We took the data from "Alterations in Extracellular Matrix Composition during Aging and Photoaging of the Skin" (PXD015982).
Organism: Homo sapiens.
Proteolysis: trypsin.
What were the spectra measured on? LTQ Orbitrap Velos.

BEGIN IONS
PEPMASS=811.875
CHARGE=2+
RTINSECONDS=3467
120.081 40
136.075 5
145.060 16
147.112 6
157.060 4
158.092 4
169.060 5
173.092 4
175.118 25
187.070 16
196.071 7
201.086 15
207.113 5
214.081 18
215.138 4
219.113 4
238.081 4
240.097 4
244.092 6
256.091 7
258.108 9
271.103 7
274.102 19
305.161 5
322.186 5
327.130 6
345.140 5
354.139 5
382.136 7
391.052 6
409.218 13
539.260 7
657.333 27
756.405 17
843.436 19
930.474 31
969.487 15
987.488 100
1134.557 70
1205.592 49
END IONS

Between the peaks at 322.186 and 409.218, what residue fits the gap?
Here the gap is 87.032, a match for serine (S) with its residue mass of 87.032.

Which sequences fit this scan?
GSSGEAFGSSVTFSFR (99%)

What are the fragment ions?
Imm-F 120.081
b2 145.060
y1-NH3 158.092
internal-GE-H2O 169.060
internal-EA-CO 173.092
y1 175.118
internal-GE 187.070
internal-EA 201.086
b3-H2O 214.081
internal-AF 219.113
internal-GEA-H2O 240.097
internal-SGE-H2O 256.091
internal-GEA 258.108
b4-H2O 271.103
internal-SGE 274.102
y2-NH3 305.161
y2 322.186
internal-SGEA 345.140
y3 409.218
y4-NH3 539.260
y5 657.333
y6 756.405
y7 843.436
y8 930.474
y9-H2O 969.487
y9 987.488
y10 1134.557
y11 1205.592

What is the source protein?
Keratin, type II cytoskeletal 2 epidermal (KRT2, P35908), residues 624 to 639.

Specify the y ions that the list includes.
y1, y2, y3, y5, y6, y7, y8, y9, y10 and y11.